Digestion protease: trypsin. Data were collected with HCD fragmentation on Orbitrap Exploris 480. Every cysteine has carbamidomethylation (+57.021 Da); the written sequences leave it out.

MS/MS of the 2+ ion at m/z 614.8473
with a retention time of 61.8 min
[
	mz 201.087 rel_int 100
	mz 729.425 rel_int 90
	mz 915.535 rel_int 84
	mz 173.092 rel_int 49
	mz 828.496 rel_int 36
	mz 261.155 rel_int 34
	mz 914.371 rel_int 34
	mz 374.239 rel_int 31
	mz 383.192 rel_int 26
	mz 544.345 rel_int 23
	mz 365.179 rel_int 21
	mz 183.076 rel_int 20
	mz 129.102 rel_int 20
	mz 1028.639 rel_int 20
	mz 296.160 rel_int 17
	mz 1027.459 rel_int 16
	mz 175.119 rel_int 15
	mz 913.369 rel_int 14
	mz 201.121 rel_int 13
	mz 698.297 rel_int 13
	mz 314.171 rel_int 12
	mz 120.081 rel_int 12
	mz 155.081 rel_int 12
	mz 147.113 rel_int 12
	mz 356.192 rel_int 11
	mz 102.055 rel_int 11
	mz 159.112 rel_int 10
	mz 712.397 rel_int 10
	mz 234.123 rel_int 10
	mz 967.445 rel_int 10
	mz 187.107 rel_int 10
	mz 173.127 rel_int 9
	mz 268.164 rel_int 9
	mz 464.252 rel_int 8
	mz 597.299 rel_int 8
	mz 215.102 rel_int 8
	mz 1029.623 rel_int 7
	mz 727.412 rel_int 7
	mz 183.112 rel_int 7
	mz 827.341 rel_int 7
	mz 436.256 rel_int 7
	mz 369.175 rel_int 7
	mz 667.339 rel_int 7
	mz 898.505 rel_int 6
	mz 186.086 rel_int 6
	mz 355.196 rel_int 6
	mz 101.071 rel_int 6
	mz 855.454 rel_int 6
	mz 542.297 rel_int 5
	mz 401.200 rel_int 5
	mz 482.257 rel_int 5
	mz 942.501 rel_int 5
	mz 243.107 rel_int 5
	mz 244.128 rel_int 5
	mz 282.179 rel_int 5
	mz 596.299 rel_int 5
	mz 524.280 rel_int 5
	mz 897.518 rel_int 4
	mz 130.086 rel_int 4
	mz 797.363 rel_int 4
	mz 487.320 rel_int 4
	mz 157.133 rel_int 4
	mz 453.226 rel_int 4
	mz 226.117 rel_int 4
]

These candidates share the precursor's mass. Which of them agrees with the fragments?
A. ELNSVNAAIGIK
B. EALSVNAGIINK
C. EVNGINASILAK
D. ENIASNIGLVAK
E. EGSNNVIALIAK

Option B, EALSVNAGIINK. b and y ions matched to peaks: 1 for A, 11 for B, 1 for C, 2 for D and 1 for E.

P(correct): 99%
Marked peaks: b2 201.09 | y7 729.43 | a2 173.09 | y8 828.50 | y2 261.16 | y3 374.24 | b4-H2O 383.19 | y5 544.35 | b2-H2O 183.08 | y1-H2O 129.10 | b3-H2O 296.16 | int LS 201.12 | b3 314.17 | y1 147.11 | int NAGI 356.19 | a1 102.06 | int SV-CO 159.11 | y7-NH3 712.40 | int SV 187.11 | int LS-CO 173.13 | int LS-H2O 183.11 | b7-H2O 667.34 | y9-NH3 898.51 | int NA 186.09 | b9 855.45 | b4 401.20 | b5-H2O 482.26 | int NAG 243.11 | y2-NH3 244.13 | b6-H2O 596.30 | y9-H2O 897.52 | y1-NH3 130.09 | y4 487.32